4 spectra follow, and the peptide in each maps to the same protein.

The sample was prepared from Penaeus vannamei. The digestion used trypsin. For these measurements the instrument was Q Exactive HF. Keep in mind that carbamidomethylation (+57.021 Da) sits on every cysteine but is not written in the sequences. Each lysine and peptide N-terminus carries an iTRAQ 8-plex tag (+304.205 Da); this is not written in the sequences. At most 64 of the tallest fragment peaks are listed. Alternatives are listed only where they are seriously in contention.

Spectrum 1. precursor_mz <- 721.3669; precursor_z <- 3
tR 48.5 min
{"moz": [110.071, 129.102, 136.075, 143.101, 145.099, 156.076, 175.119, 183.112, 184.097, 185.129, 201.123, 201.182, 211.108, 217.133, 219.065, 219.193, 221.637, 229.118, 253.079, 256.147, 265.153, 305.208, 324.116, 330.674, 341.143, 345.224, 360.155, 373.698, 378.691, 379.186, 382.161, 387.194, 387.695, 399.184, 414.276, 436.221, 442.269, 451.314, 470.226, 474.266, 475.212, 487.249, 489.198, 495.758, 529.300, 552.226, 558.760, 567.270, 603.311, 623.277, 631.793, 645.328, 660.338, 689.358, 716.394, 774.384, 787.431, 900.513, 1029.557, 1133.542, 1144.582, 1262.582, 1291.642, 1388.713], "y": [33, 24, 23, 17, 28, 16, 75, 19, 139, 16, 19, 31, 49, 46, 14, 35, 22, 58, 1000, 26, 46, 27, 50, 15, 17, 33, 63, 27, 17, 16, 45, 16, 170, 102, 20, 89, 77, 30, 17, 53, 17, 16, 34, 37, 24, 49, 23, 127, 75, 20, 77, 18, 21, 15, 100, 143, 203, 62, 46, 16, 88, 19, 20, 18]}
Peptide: HSMNPFDEIAIEEAVR
Match confidence: confident, 99%
Also possible: none close
Fragment annotation:
* 175.12 = y1+
* 345.22 = y3+
* 474.27 = y4+
* 603.31 = y5+
* 716.39 = y6+
* 787.43 = y7+
* 900.51 = y8+
* 1029.56 = y9+
* 1144.58 = y10+
* 1291.64 = y11+
* 1388.71 = y12+
* 442.27 = b1+
* 221.64 = b1++
* 529.30 = b2+
* 265.15 = b2++
* 660.34 = b3+
* 330.67 = b3++
* 774.38 = b4+
* 387.70 = b4++
* 436.22 = b5++
* 1133.54 = b7+
* 567.27 = b7++
* 1262.58 = b8+
* 631.79 = b8++
* 256.15 = b2-H2O++
* 378.69 = b4-H2O++
* 379.19 = b4-NH3++
* 558.76 = b7-NH3++
* 623.28 = b8-NH3++
* 414.28 = a1+
* 185.13 = int IA
* 360.16 = int PFD
* 489.20 = int PFDE
* 110.07 = imm. H

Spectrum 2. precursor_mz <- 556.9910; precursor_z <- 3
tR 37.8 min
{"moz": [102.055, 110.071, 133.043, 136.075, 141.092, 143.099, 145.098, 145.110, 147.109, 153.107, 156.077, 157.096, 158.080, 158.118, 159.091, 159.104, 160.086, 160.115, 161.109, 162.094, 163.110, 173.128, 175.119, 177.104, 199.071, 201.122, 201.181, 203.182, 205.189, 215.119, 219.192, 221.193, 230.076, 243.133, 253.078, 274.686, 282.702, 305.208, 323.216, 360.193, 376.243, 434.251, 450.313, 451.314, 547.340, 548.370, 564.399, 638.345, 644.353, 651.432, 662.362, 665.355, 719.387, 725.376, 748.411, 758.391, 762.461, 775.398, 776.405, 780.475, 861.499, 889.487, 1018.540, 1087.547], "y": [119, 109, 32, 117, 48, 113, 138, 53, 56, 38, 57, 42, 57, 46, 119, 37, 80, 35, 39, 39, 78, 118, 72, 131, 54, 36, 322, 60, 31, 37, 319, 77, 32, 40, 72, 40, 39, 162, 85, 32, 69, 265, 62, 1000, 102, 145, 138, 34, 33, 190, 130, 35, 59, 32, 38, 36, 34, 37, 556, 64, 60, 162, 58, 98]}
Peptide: EIDGGLESIK
Match confidence: confident, 99%
Also possible: none close
Fragment annotation:
* 451.31 = y1+
* 564.40 = y2+
* 282.70 = y2++
* 651.43 = y3+
* 780.48 = y4+
* 434.25 = b1+
* 547.34 = b2+
* 662.36 = b3+
* 719.39 = b4+
* 776.41 = b5+
* 889.49 = b6+
* 1018.54 = b7+
* 762.46 = y4-H2O+
* 644.35 = b3-H2O+
* 758.39 = b5-H2O+
* 1087.55 = b8-H2O+
* 748.41 = a5+
* 861.50 = a6+
* 173.13 = int SI-CO
* 201.12 = int SI
* 230.08 = int DGG
* 243.13 = int LE
* 102.06 = imm. E
* 305.21 = tag ion

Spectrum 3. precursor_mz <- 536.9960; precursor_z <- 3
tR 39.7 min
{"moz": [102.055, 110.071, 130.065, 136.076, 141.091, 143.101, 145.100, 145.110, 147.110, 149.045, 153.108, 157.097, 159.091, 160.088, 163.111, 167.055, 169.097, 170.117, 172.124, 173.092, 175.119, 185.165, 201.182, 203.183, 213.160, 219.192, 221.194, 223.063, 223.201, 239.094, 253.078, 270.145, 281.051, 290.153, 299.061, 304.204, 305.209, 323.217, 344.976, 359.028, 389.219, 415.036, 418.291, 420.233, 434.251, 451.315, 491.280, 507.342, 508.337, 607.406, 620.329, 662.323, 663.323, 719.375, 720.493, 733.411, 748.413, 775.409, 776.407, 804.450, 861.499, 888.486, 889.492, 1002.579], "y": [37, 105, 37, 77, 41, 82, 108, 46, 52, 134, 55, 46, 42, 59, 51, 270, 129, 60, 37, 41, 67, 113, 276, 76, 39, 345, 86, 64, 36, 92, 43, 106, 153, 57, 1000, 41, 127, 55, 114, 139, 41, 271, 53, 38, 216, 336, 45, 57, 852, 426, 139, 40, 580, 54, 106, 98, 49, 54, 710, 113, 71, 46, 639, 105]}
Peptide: EGGDLLIVGK
Match confidence: confident, 99%
Also possible: none close
Fragment annotation:
* 451.32 = y1+
* 508.34 = y2+
* 607.41 = y3+
* 304.20 = y3++
* 720.49 = y4+
* 434.25 = b1+
* 491.28 = b2+
* 663.32 = b4+
* 776.41 = b5+
* 889.49 = b6+
* 1002.58 = b7+
* 748.41 = a5+
* 861.50 = a6+
* 157.10 = int VG
* 185.17 = int IV-CO
* 213.16 = int IV
* 102.06 = imm. E
* 305.21 = tag ion

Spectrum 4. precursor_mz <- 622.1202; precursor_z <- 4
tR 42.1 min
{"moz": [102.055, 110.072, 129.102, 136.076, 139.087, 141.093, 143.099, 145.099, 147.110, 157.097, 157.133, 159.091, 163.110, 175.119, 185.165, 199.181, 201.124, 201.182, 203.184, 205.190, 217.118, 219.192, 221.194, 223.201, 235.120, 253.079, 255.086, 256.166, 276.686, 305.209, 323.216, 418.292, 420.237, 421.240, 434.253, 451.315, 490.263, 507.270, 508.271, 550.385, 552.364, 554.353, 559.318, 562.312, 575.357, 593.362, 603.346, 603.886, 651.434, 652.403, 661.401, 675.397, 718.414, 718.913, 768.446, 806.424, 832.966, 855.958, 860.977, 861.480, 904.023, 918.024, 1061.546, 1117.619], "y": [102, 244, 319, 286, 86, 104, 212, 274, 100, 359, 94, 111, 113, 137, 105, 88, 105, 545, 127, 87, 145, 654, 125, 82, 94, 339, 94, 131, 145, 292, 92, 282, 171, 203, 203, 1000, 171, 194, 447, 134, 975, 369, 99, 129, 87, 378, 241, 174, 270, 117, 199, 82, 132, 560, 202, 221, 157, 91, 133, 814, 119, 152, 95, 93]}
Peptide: EAGIKVDDVEGLVTK
Match confidence: confident, 99%
Also possible: none close
Fragment annotation:
* 451.32 = y1+
* 552.36 = y2+
* 276.69 = y2++
* 651.43 = y3+
* 434.25 = b1+
* 562.31 = b3+
* 675.40 = b4+
* 554.35 = b5++
* 603.89 = b6++
* 661.40 = b7++
* 718.91 = b8++
* 768.45 = b9++
* 832.97 = b10++
* 861.48 = b11++
* 918.02 = b12++
* 102.06 = imm. E

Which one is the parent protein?
Electron transfer flavoprotein subunit beta (C7M84_007743, A0A3R7R0B0).

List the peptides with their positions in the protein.
HSMNPFDEIAIEEAVR (35-50), EGGDLLIVGK (114-123), EIDGGLESIK (164-173), EAGIKVDDVEGLVTK (233-247).

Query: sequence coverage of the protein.
The coverage comes to 51 of 254 residues, or 20%.